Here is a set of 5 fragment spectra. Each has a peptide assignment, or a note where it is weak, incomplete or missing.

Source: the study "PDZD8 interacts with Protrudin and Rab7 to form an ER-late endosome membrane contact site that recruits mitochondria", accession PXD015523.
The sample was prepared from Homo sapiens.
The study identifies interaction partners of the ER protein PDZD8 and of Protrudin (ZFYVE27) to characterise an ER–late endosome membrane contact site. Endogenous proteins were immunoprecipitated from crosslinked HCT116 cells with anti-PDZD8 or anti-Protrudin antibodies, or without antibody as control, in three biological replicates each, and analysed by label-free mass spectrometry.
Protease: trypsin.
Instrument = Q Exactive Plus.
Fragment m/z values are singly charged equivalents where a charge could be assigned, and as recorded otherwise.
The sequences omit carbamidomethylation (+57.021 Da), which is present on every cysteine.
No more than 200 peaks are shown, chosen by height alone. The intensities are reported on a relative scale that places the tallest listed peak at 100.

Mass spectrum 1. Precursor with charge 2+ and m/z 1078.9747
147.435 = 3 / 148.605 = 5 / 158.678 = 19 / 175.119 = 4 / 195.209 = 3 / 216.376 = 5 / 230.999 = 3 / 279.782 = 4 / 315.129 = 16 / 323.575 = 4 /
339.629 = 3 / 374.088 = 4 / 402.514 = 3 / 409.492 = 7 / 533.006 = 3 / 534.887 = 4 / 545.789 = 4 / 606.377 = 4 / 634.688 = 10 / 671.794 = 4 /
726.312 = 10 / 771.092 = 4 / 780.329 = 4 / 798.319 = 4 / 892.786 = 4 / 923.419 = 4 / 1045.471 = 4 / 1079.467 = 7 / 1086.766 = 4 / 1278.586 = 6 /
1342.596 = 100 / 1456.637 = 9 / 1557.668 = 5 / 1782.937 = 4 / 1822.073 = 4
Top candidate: AQDVDATNPNYEIMCM[Oxidation]IR (0.50); AQDVDATNPNYEIM[Oxidation]CMIR (0.40)
These differ only in where the modification sits.
Taxon: Homo sapiens
Precursor neutral mass: 2155.935 Da
Peak labels for the leading candidate: 175.12 [y1], 315.13 [b3], 671.79 [y10²⁺], 726.31 [y5], 798.32 [b8-NH3], 1342.60 [y10], 1456.64 [y11], 1557.67 [y12]

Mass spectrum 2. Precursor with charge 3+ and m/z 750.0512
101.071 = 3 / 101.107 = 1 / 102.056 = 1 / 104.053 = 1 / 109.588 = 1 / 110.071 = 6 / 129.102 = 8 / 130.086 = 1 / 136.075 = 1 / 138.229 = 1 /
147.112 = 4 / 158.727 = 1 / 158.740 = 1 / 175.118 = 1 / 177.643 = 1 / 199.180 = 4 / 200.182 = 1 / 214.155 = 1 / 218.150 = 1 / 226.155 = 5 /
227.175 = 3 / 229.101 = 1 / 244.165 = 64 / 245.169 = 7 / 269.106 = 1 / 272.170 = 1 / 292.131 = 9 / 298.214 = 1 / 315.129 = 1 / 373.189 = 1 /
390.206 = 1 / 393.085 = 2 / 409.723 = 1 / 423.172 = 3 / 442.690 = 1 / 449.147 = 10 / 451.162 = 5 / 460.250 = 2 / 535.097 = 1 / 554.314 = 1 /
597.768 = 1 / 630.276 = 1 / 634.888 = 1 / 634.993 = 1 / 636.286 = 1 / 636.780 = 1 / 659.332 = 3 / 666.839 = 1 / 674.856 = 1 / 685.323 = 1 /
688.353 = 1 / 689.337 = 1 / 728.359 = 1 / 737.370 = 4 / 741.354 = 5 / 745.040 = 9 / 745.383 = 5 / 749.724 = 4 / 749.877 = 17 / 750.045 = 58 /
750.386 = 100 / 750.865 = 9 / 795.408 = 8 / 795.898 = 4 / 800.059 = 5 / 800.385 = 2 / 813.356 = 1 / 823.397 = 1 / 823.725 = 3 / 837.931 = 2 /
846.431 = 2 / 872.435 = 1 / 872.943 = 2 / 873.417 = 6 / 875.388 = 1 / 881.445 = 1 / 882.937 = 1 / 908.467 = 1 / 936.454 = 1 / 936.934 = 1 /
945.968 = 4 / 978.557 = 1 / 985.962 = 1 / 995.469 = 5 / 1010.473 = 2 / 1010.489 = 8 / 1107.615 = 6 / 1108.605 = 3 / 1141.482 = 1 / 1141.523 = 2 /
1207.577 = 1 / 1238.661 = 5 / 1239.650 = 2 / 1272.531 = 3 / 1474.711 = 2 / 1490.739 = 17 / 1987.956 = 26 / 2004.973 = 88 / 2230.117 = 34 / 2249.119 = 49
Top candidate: QLVARPDVVEMHDVTAQDPK (0.90)
PTMs: none
Precursor error: +0.0 ppm
Backbone bonds with an ion: 10 of 19
Taxon: Homo sapiens
Precursor neutral mass: 2247.132 Da
Peak labels: 101.07 [a1], 101.11 [imm K], 102.06 [imm E], 104.05 [imm M], 110.07 [imm H], 129.10 [y1-H2O], 130.09 [y1-NH3], 147.11 [y1], 214.16 [a2], 226.16 [y2-H2O], 244.17 [y2], 245.17 [y2 iso1], 269.11 [int(MH)], 315.13 [int(AQD)], 554.31 [b10²⁺], 659.33 [y6], 685.32 [y12²⁺], 688.35 [b12²⁺], 737.37 [b13-NH3²⁺], 750.05 [p³⁺], 795.41 [b14²⁺], 872.44 [b16-H2O²⁺], 872.94 [b16-NH3²⁺], 873.42 [y8], 881.45 [b16²⁺], 978.56 [b9], 1010.49 [y9], 1107.62 [b10], 1141.52 [y10], 1238.66 [b11], 1490.74 [b13], 1987.96 [b18-NH3], 2004.97 [b18]

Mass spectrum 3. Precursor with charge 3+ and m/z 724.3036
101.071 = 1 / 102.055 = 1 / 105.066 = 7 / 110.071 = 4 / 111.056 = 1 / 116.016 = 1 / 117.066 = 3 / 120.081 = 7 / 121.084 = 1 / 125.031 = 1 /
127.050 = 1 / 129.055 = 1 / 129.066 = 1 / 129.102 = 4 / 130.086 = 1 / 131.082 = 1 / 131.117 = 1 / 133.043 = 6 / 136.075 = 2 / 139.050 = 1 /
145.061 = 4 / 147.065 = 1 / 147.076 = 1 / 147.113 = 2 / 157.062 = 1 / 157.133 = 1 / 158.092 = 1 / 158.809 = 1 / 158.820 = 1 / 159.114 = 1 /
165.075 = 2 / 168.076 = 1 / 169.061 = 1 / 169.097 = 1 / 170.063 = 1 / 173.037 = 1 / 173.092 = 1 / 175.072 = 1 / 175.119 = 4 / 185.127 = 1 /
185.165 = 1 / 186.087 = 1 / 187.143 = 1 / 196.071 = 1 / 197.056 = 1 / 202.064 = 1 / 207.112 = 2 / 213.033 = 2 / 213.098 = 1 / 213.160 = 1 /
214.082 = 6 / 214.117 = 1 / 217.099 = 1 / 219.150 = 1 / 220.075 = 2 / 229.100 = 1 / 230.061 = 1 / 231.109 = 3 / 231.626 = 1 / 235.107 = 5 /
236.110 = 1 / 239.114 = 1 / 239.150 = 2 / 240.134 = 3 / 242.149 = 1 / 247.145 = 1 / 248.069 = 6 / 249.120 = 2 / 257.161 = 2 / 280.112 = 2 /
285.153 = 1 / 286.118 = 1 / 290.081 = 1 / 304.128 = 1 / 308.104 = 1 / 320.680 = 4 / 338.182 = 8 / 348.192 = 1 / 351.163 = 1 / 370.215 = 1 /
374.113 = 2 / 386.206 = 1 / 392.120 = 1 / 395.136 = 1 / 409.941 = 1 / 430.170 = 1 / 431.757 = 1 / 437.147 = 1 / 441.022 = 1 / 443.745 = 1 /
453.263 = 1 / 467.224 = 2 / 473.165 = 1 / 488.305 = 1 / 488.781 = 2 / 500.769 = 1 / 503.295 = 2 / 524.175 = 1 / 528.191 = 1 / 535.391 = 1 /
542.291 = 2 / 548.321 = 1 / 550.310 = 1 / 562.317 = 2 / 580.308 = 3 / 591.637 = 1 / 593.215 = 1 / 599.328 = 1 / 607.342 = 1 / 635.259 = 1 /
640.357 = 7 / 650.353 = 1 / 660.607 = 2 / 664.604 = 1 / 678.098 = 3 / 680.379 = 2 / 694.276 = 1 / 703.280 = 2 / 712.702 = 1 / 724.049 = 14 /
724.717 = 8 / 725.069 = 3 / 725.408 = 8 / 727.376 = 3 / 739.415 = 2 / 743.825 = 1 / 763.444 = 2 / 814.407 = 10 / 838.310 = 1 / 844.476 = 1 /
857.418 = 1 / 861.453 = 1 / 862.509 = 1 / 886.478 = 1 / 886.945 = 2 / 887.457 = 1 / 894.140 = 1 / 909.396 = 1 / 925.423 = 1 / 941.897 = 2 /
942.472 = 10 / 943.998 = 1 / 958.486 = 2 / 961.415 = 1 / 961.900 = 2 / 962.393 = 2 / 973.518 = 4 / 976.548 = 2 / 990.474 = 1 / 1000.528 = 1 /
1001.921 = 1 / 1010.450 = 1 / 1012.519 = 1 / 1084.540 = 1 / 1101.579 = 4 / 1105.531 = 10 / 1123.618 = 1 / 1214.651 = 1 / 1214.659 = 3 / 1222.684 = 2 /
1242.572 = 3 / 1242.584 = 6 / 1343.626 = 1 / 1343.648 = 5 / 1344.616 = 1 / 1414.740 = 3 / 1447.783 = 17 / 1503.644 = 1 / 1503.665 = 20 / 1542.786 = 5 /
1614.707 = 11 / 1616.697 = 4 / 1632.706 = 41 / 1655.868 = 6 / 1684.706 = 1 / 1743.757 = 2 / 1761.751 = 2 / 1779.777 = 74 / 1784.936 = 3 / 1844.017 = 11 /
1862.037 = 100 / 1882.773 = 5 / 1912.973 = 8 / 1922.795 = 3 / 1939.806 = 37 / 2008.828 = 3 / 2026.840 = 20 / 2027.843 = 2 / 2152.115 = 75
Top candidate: GSSCFECTHYQSFLEYR (0.99)
PTMs: only the fixed ones
Precursor error: +0.3 ppm
Backbone bonds with an ion: 15 of 16
Taxon: Homo sapiens
Precursor neutral mass: 2169.889 Da
Peak labels: 101.07 [imm Q], 102.06 [imm E], 110.07 [imm H], 117.07 [a2], 120.08 [imm F], 121.08 [imm F iso1], 127.05 [b2-H2O], 133.04 [imm C(cam)], 136.08 [imm Y], 145.06 [b2], 147.08 [int(SS-CO)], 157.06 [int(SS-H2O)], 158.09 [y1-NH3], 175.07 [int(SS)], 175.12 [y1], 207.11 [int(SF-CO)], 214.08 [b3-H2O], 217.10 [int(SF-H2O)], 220.08 [int(SC-CO)], 230.06 [int(SC-H2O)], 235.11 [int(SF)], 236.11 [int(SF) iso1], 239.11 [int(TH)], 248.07 [int(SC)], 280.11 [int(CF-CO)], 290.08 [int(EC)], 308.10 [int(CF)], 338.18 [y2], 348.19 [int(SFL)], 374.11 [b4-H2O], 392.12 [b4], 395.14 [int(SCF)], 437.15 [int(CFE)], 467.22 [y3], 580.31 [y4], 727.38 [y5], 743.83 [y11-NH3²⁺], 814.41 [y6], 942.47 [y7], 961.90 [y14-NH3²⁺], 962.39 [y14-NH3²⁺ iso1], 1105.53 [y8], 1242.58 [y9], 1343.65 [y10], 1503.67 [y11], 1614.71 [y12-H2O], 1632.71 [y12], 1761.75 [y13-H2O], 1779.78 [y13], 1922.80 [y14-NH3], 1939.81 [y14], 2008.83 [y15-H2O], 2026.84 [y15], 2027.84 [y15 iso1]

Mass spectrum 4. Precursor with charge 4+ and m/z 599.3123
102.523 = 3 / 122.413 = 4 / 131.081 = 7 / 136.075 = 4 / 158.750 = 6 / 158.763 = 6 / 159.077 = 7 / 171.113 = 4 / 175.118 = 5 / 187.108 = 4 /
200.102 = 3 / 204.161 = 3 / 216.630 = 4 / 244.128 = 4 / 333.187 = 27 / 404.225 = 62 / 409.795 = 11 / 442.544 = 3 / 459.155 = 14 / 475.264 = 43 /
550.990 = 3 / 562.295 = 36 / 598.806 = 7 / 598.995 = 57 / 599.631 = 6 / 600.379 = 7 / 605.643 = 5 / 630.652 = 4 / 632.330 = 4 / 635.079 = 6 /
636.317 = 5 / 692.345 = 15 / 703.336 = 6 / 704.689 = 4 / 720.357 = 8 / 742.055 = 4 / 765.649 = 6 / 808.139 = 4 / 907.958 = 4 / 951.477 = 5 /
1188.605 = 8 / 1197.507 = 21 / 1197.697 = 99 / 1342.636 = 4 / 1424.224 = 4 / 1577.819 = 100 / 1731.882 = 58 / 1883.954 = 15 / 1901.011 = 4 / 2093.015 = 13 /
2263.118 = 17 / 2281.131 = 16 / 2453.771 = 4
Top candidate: LGLSVFTHHRVESGGPGTSAASAR (0.90)
PTMs: none
Precursor error: +0.0 ppm
Backbone bonds with an ion: 10 of 23
Taxon: Homo sapiens
Precursor neutral mass: 2393.220 Da
Peak labels: 131.08 [int(GT-CO)], 159.08 [int(GT)], 171.11 [b2], 175.12 [y1], 187.11 [int(SV)], 333.19 [y3], 404.23 [y4], 475.26 [y5], 562.30 [y6], 703.34 [y8-NH3], 720.36 [y8], 742.06 [y22³⁺], 907.96 [b18-H2O²⁺], 951.48 [b19-H2O²⁺], 1577.82 [b15], 1731.88 [b17], 2093.02 [y21-H2O], 2263.12 [y23-H2O], 2281.13 [y23]

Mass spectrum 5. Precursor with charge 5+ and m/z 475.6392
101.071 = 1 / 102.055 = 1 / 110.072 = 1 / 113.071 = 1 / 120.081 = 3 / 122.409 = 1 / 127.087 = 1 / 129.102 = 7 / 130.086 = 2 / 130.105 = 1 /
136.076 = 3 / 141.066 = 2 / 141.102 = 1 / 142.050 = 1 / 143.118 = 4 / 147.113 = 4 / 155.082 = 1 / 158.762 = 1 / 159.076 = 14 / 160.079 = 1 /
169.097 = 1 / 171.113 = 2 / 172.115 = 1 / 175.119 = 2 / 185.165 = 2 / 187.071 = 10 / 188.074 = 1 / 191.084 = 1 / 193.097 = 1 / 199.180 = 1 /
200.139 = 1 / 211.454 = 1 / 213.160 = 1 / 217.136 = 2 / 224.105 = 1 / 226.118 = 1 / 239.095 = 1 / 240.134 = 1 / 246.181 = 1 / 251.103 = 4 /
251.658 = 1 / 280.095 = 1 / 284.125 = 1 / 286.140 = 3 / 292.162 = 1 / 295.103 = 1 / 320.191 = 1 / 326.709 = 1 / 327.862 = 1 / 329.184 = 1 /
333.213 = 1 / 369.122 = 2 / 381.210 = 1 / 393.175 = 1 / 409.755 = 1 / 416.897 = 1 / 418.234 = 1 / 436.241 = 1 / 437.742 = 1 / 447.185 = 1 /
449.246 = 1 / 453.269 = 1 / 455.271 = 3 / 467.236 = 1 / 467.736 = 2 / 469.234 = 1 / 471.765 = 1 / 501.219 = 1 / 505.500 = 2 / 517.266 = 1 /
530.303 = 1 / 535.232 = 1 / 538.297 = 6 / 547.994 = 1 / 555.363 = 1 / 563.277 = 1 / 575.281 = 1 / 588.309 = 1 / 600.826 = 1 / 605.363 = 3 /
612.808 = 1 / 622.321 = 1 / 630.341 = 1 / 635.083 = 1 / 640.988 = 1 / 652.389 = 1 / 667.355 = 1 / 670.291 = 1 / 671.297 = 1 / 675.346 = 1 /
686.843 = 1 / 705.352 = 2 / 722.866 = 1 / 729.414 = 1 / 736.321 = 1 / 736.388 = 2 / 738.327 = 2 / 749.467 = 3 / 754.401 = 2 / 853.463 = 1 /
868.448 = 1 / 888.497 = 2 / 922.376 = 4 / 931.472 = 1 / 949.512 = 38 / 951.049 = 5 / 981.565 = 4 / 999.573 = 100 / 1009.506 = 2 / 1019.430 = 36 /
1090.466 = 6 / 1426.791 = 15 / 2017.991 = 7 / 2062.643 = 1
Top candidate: DAVAPGEYKAEEDPRLYHSVK (0.90)
PTMs: none
Precursor error: -0.2 ppm
Backbone bonds with an ion: 10 of 20
Taxon: Homo sapiens
Precursor neutral mass: 2373.160 Da
Peak labels: 102.06 [imm E], 110.07 [imm H], 127.09 [int(PG-CO)], 129.10 [y1-H2O], 130.09 [y1-NH3], 130.11 [y1-H2O iso1], 136.08 [imm Y], 141.10 [int(AP-CO)], 143.12 [int(AV-CO)], 147.11 [y1], 155.08 [int(PG)], 159.08 [a2], 160.08 [a2 iso1], 169.10 [int(AP)], 171.11 [int(AV)], 172.12 [int(AV) iso1], 187.07 [b2], 188.07 [b2 iso1], 200.14 [int(KA)], 226.12 [int(APG)], 246.18 [y2], 284.13 [int(PGE)], 286.14 [b3], 329.18 [int(KAE)], 333.21 [y3], 447.19 [int(PGEY)], 575.28 [int(PGEYK)], 622.32 [y10²⁺], 640.99 [y16³⁺], 686.84 [y11²⁺], 754.40 [int(PRLYHS)], 981.57 [y8-H2O], 999.57 [y8], 1009.51 [y17²⁺], 2017.99 [y17]